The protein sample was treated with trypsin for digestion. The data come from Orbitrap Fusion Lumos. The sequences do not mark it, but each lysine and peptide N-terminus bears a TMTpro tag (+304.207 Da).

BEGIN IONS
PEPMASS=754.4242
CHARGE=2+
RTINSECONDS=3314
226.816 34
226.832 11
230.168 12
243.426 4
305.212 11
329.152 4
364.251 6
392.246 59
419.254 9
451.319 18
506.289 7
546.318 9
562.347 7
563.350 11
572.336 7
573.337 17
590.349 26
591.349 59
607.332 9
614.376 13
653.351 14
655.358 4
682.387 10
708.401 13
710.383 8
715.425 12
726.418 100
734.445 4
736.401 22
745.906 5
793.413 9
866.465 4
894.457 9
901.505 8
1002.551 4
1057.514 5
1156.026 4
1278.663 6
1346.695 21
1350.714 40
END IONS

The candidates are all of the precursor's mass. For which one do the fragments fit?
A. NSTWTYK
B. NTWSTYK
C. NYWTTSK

NSTWTYK, labeled A.

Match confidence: 0.99
Annotated peaks: [(451.32, "y1"), (614.38, "y2"), (715.43, "y3"), (901.51, "y4"), (1002.55, "y5"), (419.25, "b1"), (506.29, "b2"), (607.33, "b3"), (793.41, "b4"), (894.46, "b5"), (1057.51, "b6"), (866.47, "a5"), (745.91, "precursor-NH3^2+"), (305.21, "tag ion")]